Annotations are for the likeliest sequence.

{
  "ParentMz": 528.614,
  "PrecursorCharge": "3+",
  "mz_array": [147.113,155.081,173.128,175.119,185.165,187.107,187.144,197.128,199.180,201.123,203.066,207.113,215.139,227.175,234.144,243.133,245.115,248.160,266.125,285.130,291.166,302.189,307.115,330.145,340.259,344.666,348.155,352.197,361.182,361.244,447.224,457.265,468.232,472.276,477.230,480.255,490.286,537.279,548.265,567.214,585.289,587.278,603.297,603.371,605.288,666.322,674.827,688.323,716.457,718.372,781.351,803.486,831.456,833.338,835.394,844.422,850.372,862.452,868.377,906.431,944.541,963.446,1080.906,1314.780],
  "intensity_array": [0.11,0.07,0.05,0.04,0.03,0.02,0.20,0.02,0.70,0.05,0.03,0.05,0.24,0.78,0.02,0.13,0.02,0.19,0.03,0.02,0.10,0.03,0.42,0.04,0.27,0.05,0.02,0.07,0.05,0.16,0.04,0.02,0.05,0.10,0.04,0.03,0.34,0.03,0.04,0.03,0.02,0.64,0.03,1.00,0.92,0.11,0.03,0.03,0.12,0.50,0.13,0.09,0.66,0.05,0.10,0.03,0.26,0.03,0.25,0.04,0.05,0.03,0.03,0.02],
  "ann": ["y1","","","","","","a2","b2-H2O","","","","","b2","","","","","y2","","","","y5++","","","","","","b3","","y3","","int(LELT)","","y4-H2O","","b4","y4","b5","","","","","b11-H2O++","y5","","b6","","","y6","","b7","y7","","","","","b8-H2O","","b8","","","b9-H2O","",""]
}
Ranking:
1. TLHQGEDSLLELTK - confident, 99%
Modifications: none; Formula: C68H114N18O25; Calculated monoisotopic mass: 1582.8203 Da; Matched intensity: 36%; Bonds covered: 12 of 13; Source protein: HECT domain E3 ubiquitin protein ligase 4 (Hectd4, E9Q2E4); Residues: 2966-2979

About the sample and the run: Origin (species): Mus musculus. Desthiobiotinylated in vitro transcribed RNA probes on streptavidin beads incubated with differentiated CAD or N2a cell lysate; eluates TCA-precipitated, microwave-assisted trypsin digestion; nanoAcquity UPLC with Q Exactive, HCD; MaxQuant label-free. Recorded for this sample: material: RNA pull-down eluate from differentiated neuronal cell lysate; extract: desthiobiotinylated RNA affinity purification. Digestion was done with trypsin. For these measurements the instrument was Q Exactive HF. These are deconvoluted peaks, so an ion of higher charge, the precursor included, can appear at its 1+ m/z.